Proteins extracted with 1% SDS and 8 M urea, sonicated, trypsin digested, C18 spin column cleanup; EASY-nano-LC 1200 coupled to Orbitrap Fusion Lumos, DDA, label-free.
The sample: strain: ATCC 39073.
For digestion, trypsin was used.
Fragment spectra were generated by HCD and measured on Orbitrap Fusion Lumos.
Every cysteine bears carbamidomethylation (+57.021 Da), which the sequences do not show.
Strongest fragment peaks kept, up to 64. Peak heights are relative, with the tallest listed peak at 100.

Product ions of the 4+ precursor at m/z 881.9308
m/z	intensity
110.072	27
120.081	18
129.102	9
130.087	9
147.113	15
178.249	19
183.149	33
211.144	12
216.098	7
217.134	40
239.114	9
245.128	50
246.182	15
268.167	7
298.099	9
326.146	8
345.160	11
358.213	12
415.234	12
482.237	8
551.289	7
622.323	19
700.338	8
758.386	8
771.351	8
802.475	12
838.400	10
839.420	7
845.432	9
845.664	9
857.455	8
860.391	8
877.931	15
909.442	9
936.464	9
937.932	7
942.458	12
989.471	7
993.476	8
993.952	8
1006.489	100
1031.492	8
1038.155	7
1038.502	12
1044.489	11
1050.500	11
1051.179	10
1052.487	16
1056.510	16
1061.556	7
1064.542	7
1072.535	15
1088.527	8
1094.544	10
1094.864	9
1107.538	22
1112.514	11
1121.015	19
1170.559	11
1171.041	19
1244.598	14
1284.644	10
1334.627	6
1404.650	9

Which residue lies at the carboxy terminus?
Lysine, K.

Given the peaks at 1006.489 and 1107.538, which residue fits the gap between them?
The residue mass of threonine (T) is 101.048, which matches the gap of 101.049.

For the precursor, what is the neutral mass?
3523.694 Da = 4 × (m/z − 1.00728).

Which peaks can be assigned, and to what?
147.113 y1, 246.182 y2, 551.289 y5, 622.323 y6, 838.400 y8, 909.442 y9, 1006.489 y10, 1107.538 y11, 1244.598 y12, 771.351 y14^2, 937.932 y17^2, 1052.487 y19^2, 1121.015 y20^2, 1170.559 y21^2, 1334.627 y24^2, 1056.510 y31^3, 245.128 b2, 358.213 b3, 415.234 b4, 758.386 b9, 857.455 b10, 1072.535 b12, 129.102 y1-18, 130.087 y1-17, 989.471 y10-17, 1112.514 y20-17^2, 845.432 b18-18^2, 217.134 a2, 183.149 internal-PI-28, 211.144 internal-PI, 216.098 internal-TN, 239.114 internal-HT, 268.167 internal-PIG, 298.099 internal-HC, 110.072 immonium H, 120.081 immonium F

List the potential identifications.
FPIGGTGAGVTNIVHTQGYIHCHTPATDASSMVK
Confidence: 99%

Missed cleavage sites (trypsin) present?
There are none.

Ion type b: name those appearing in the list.
b2, b3, b4, b9, b10 and b12.

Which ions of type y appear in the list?
y1, y2, y5, y6, y8, y9, y10, y11, y12, y14, y17, y19, y20, y21, y24 and y31.